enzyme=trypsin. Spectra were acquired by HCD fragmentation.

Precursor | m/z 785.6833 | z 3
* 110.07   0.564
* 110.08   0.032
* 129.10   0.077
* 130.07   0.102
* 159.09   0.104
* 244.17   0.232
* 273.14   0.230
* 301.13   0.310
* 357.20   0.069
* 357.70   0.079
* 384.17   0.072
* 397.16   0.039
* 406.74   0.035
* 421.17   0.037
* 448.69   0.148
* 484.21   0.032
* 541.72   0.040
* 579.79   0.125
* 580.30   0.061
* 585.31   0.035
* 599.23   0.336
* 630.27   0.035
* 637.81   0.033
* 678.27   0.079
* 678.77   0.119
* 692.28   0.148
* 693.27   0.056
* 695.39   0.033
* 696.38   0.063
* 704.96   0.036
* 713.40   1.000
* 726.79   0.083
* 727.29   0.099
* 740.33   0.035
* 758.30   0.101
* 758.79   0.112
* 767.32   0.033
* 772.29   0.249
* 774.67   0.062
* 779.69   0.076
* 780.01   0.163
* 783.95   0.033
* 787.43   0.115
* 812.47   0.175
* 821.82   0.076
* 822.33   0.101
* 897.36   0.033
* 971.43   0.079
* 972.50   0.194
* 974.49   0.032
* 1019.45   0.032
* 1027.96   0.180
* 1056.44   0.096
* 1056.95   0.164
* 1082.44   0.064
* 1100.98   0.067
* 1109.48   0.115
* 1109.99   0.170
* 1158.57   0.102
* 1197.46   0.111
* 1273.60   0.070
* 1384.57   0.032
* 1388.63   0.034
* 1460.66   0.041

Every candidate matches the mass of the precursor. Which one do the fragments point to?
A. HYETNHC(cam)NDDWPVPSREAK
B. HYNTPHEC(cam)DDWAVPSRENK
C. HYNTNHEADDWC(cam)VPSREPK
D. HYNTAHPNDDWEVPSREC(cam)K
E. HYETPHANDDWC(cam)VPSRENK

C, sequence HYNTNHEADDWC(cam)VPSREPK. b and y ions matched: 3 for A, 3 for B, 26 for C, 3 for D and 3 for E.

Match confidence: secure
Identified fragments: 244.17 y2 | 713.40 y6 | 357.20 y6++ | 812.47 y7 | 406.74 y7++ | 972.50 y8 | 1158.57 y9 | 579.79 y9++ | 1273.60 y10 | 1388.63 y11 | 1027.96 y17++ | 1109.48 y18++ | 301.13 b2 | 630.27 b5 | 767.32 b6 | 384.17 b6++ | 448.69 b7++ | 484.21 b8++ | 1082.44 b9 | 541.72 b9++ | 1197.46 b10 | 599.23 b10++ | 692.28 b11++ | 772.29 b12++ | 821.82 b13++ | 1056.44 b17++ | 129.10 y1-H2O | 695.39 y6-H2O | 696.38 y6-NH3 | 1019.45 y17-NH3++ | 1100.98 y18-NH3++ | 397.16 b3-H2O | 273.14 a2 | 779.69 parent-H2O+++ | 780.01 parent-NH3+++ | 110.07 H immonium | 159.09 W immonium | 822.33 b13++ M+1 | 1056.95 b17++ M+1 | 1109.99 y18++ M+1